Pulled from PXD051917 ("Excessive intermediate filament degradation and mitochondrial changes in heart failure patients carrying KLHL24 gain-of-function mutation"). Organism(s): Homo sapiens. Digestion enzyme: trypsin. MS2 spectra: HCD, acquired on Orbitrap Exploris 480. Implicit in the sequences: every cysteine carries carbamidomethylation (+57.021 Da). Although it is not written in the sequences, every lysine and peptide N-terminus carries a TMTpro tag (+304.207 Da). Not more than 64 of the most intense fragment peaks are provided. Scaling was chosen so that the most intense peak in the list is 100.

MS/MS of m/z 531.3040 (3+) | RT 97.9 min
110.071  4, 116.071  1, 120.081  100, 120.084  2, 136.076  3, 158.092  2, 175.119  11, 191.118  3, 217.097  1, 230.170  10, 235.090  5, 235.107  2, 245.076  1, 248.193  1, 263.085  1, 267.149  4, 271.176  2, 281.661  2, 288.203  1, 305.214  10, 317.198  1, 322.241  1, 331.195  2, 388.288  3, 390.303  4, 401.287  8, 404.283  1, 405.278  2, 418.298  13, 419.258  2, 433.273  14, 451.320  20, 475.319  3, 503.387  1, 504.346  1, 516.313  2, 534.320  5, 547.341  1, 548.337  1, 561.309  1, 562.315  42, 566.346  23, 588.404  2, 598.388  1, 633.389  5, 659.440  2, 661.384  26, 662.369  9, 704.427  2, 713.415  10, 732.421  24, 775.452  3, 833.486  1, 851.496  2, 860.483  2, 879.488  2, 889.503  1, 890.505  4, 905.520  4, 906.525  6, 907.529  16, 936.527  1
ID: QEVAFFDK (confident, 99%)
Formula: C62[13C]14H116N12[15N]4O20 | Share of listed intensity explained: 65% | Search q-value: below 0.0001 | Precursor neutral mass: 1590.890 Da | Residues whose order the peaks leave open: none
Peaks accounted for: 120.081 (immonium F); 305.214 (intact tag); 405.278 (a(1)); 433.273 (b(1)); 451.320 (y(1)); 534.320 (a(2)); 548.337 (y(2)-H2O); 562.315 (b(2)); 566.346 (y(2)); 633.389 (a(3)); 661.384 (b(3)); 704.427 (a(4)); 713.415 (y(3)); 732.421 (b(4)); 851.496 (a(5)); 860.483 (y(4)); 879.488 (b(5))